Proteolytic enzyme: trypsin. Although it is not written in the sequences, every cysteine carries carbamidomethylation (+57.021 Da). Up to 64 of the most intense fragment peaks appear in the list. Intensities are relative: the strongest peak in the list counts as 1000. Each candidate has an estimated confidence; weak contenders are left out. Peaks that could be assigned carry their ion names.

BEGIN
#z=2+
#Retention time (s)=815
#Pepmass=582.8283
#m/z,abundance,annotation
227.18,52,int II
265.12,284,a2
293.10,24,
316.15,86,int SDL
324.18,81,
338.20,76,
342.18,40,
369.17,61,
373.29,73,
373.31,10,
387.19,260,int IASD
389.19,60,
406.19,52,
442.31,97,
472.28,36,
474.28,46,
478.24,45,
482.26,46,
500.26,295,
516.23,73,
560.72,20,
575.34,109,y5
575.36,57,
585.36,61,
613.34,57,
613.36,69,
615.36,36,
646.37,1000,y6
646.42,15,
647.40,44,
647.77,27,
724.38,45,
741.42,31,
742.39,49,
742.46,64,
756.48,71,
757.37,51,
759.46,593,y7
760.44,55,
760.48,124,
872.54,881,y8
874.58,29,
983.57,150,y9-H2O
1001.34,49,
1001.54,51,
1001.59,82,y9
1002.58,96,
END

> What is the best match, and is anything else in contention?
YEIIASDLLK [secure, 99%]

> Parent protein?
UDP-glucuronosyltransferase 1A6 (Ugt1a6, Q64435), residues 229 to 238 (other genes whose proteins hold it: 1).